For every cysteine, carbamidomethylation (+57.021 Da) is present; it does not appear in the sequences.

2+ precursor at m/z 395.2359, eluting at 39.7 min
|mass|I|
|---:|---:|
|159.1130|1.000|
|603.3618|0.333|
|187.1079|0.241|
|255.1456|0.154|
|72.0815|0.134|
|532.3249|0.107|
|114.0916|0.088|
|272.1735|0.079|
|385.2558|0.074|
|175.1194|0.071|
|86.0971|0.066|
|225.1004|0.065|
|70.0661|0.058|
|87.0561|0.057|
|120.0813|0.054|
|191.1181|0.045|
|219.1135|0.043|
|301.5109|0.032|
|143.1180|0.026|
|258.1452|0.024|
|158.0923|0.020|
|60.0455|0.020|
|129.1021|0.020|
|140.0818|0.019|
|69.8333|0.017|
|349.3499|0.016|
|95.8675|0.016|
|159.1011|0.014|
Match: SVAFLPR, 0.99
Modified residues: none; Elemental formula: C37H60N10O9; Precursor error: +3.5 ppm; Bond coverage: 5 of 6; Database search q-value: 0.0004; Residues the ladder does not order: S1-V2
Annotation:
60.0455: a1
70.0661: Imm-P
72.0815: Imm-V
86.0971: Imm-L/I
120.0813: Imm-F
158.0923: y1-NH3
159.1130: a2
175.1194: y1
187.1079: b2
191.1181: int AF-CO
219.1135: int AF
255.1456: y2-NH3
258.1452: b3
272.1735: y2
385.2558: y3
532.3249: y4
603.3618: y5

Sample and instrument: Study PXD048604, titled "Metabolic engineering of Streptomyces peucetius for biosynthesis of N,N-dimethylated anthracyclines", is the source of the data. The sample was obtained from Streptomyces peucetius subsp. caesius. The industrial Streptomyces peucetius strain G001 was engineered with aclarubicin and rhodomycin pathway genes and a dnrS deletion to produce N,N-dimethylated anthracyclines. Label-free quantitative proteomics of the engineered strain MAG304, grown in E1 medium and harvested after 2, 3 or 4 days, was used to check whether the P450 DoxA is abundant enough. The peptides result from digestion with trypsin. Fragmentation: HCD; instrument: Q Exactive HF.